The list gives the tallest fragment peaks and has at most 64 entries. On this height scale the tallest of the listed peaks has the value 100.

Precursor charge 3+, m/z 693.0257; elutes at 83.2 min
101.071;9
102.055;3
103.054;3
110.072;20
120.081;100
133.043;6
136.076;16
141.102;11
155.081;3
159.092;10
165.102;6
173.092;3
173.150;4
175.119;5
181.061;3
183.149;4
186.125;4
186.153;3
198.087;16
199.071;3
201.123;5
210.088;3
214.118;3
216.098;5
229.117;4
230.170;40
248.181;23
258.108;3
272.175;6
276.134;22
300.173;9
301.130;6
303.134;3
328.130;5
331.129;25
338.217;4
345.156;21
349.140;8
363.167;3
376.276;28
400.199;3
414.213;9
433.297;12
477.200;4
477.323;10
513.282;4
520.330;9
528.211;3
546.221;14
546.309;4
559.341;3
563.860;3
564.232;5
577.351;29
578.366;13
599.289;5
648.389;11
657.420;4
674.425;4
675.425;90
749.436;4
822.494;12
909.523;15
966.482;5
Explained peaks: 102.055 E immonium, 133.043 C(cam) immonium, 159.092 W immonium, 230.170 whole tag, 272.175 a2, 300.173 b2, 376.276 y1, 414.213 b3, 433.297 y2, 513.282 b4, 520.330 y3, 559.341 y4-H2O, 577.351 y4, 648.389 y5, 749.436 y6, 966.482 y8
Suggested sequence: IWNVVEAADIGC(+57.02)TAGSGK(+229.16)
Confidence in the match: almost certain, 99%
Modifications: carbamidomethylation on C12 and a TMT 6/10/11-plex tag on K18 | Formula: C87[13C]4H146N23[15N]O29S | Monoisotopic mass: 2076.0513 Da | Mass error: +1.9 ppm | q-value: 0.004 | Protein match: Complement C3 (C3, A0A8C0NYP3) | Location: 664-681 | Species: Canis lupus | Precursor neutral mass: 2076.055 Da | Order taken from the database: I1-W2, V5-I10, G11-C12

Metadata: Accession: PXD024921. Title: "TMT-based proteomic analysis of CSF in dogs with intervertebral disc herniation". organism=Canis lupus familiaris. Experimental condition: material: cerebrospinal fluid; multiplexed groups: intervertebral disc herniation and healthy control, with pooled internal standard. The peptides result from digestion with trypsin. Instrument | Q Exactive Plus.